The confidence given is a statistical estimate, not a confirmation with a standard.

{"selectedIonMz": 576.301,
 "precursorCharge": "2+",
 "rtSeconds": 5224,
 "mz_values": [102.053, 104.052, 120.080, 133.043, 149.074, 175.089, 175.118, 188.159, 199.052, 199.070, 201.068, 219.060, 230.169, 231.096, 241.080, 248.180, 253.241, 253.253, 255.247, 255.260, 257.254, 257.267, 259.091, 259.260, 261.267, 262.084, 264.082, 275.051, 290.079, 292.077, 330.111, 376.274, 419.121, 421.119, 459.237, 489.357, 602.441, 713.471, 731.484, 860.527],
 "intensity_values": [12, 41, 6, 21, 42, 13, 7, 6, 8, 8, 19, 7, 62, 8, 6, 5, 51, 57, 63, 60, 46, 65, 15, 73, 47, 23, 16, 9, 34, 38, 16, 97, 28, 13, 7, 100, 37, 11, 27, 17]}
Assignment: MC(cam)EEILK(tmt)
Confidence: very strong
Mods: carbamidomethylation on C2 and a TMT 6/10/11-plex tag on K7; Explained intensity: 43%; Bonds covered: 5 of 6; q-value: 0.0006; Protein match: Aspartate beta-hydroxylase (MGAL_10B069018, A0A8B6BDF7); Protein positions: 671-677; Organism: Mytilus galloprovincialis; Neutral mass: 1150.587 Da; Order taken from the database: M1-C2
Fragment annotation: Imm-E (102.053), Imm-M (104.052), Imm-C(cam) (133.043), tag ion (230.169), a2 (264.082), b2 (292.077), y1 (376.274), int. C(cam)EE (419.121), b3 (421.119), y2 (489.357), y3 (602.441), y4-H2O (713.471), y4 (731.484), y5 (860.527)

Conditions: The material is from Mytilus galloprovincialis. Conditions of this sample: material: oocytes; multiplexed conditions: seawater control, DMSO 1.5 M, ethylene glycol 1.5 M, each cryoprotectant with flash freezing or monitored slow freezing; fraction: 1. The protein sample was treated with trypsin for digestion. Tandem mass spectra were obtained on LTQ Orbitrap Elite.